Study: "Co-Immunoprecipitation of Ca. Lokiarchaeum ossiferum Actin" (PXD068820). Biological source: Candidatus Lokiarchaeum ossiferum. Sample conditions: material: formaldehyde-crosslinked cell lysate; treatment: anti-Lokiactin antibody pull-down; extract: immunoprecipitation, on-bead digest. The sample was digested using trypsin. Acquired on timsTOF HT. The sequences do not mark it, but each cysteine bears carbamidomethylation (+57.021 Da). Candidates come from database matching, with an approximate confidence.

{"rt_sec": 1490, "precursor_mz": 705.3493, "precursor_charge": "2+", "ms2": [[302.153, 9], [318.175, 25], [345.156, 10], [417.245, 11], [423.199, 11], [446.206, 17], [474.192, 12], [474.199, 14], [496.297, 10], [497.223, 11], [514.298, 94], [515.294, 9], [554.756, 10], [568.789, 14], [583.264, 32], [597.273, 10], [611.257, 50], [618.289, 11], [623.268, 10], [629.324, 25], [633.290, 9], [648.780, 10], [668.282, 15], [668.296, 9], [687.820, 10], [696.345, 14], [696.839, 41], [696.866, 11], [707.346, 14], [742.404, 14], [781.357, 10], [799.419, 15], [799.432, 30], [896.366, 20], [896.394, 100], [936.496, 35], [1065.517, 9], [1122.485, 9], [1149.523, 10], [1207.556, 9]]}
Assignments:
ion	m/z
y(3)	318.175
b(3)	345.156
y(4)	417.245
internal-HGID	423.199
a(4)	446.206
b(4)	474.199
b(9)^2	497.223
y(5)	514.298
y(11)^2	568.789
a(5)	583.264
b(5)	611.257
y(6)	629.324
b(6)	668.282
parent-H2O^2	696.345
parent-NH3^2	696.839
y(7)	742.404
b(7)	781.357
y(8)	799.432
b(8)	896.394
y(9)	936.496
y(10)	1065.517
Best hit: ICAEHGIDPVNGK
P(correct): 99%
Modifications: only the fixed ones; Chemical formula: C59H96N18O20S; Calculated mass: 1408.6769 Da; Intensity explained: 74%; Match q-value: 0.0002; Protein: Tubulin-like protein CetZ (NEF87_000710, A0ABY6HLN7); Residues: 25-37; Species: Candidatus Lokiarchaeum; Observed mass: 1408.684 Da; Order not shown by the fragments: I1-C2, N11-K13